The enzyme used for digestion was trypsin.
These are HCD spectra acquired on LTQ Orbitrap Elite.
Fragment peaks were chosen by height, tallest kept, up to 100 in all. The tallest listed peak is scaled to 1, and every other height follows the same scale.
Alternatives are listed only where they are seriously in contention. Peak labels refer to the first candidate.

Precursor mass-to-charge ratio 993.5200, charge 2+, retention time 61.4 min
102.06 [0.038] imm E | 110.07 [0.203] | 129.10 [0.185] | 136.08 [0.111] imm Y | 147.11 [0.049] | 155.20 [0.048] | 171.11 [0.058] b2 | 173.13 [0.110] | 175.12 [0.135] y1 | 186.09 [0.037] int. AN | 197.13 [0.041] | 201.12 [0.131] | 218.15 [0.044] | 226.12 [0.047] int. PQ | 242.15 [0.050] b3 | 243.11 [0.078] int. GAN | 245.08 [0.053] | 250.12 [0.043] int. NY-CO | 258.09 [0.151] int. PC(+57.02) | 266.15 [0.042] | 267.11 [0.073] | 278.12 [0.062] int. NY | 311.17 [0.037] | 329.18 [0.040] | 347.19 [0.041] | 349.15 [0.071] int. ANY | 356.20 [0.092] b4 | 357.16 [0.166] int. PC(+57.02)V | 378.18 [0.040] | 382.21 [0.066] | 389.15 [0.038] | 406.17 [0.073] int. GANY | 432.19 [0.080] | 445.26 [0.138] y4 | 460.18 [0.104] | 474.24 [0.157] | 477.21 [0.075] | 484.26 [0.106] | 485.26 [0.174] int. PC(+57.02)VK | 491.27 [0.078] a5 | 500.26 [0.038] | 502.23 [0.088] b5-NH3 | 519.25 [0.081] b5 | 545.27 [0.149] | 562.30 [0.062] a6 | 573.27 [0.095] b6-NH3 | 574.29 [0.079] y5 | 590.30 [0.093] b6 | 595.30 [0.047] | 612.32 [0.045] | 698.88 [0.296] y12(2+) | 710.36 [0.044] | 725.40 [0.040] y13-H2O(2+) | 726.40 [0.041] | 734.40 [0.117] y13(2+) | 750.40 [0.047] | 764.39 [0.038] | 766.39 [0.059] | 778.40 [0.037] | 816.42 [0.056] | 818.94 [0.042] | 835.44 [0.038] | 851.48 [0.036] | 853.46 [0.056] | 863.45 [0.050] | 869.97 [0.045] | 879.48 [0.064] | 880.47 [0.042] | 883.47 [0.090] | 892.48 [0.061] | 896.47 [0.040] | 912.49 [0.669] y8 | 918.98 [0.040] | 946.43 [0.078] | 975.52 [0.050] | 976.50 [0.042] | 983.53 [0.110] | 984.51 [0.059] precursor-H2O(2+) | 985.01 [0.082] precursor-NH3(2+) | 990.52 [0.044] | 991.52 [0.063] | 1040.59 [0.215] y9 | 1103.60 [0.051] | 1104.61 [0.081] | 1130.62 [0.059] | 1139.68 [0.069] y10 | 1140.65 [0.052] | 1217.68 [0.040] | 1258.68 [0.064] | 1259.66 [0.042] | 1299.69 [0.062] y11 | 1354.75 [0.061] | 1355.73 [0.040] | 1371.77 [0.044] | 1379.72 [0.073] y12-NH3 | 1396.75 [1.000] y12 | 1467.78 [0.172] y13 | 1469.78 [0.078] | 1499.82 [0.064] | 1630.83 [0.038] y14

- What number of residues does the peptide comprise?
  Its length is 18 residues.

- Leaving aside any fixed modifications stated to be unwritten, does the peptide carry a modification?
  Yes. To report: carbamidomethylation on C8.

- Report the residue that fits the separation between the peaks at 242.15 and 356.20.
  Gap: 114.05 | Match: asparagine (N) | Residue mass: 114.04

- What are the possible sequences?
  {"LGANYAPC(+57.02)VKPQLEAAQR": 0.99}

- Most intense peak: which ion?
  That's y12 at m/z 1396.75, in other words the last 12 residues (PCVKPQLEAAQR), charge 1+.